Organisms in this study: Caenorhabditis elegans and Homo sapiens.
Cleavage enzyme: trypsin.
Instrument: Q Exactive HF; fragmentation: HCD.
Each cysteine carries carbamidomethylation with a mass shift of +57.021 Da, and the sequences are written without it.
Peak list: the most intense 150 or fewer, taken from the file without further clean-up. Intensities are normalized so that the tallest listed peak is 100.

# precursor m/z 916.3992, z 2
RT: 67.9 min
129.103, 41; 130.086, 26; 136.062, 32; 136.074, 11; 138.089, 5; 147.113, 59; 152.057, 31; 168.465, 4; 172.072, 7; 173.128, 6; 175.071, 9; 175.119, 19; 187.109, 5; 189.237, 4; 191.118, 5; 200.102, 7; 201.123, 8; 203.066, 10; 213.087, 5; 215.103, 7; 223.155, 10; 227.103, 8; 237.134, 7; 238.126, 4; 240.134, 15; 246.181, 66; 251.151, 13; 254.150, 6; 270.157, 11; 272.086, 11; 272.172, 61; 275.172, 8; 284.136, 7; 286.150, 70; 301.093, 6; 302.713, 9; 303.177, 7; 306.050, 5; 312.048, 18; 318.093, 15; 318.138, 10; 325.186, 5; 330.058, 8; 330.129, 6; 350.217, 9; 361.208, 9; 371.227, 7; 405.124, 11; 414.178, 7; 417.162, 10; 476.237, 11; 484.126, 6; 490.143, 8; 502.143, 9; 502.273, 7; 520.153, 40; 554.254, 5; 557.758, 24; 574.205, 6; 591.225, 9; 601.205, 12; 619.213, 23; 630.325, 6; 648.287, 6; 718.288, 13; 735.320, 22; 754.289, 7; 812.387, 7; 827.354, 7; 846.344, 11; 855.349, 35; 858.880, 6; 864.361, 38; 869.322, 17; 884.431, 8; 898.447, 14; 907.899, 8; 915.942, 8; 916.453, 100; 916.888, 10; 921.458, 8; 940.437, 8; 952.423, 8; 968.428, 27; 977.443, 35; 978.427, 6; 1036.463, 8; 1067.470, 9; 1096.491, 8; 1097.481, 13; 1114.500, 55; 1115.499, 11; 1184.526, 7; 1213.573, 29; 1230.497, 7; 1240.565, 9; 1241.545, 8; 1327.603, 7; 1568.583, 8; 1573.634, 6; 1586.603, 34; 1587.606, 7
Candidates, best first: {"DSSDDVVHIESGDDDVK": "secure, 99%"}
Elemental formula: C73H114N20O35 | Monoisotopic mass: 1830.7755 Da | Taxon: Caenorhabditis elegans | Observed mass: 1830.784 Da
Peak assignments: y1 at 147.113, y2 at 246.181, y3 at 361.208, y4 at 476.237, y6 at 648.287, y7 at 735.320, y8 at 864.361, y9 at 977.443, y10 at 1114.500, y10 2+ at 557.758, y11 at 1213.573, y16 2+ at 858.880, b2 at 203.066, b4 at 405.124, b5 at 520.153, b6 at 619.213, b7 at 718.288, b8 at 855.349, b9 at 968.428, b10 at 1097.481, b11 at 1184.526, b12 at 1241.545, b15 at 1586.603, y1-H2O at 129.103, y1-NH3 at 130.086, y8-H2O at 846.344, y10-H2O at 1096.491, b3-H2O at 272.086, b5-H2O at 502.143, b6-H2O at 601.205, b15-H2O at 1568.583, a2 at 175.071, a6 at 591.225, a8 at 827.354, a9 at 940.437, internal-DV-CO at 187.109, internal-DV at 215.103, internal-HI-CO at 223.155, internal-VH at 237.134, internal-HI at 251.151, internal-SDD at 318.093, internal-DDV at 330.129, internal-VHI at 350.217, internal-SDDV at 417.162, y10 isotope at 1115.499, b15 isotope at 1587.606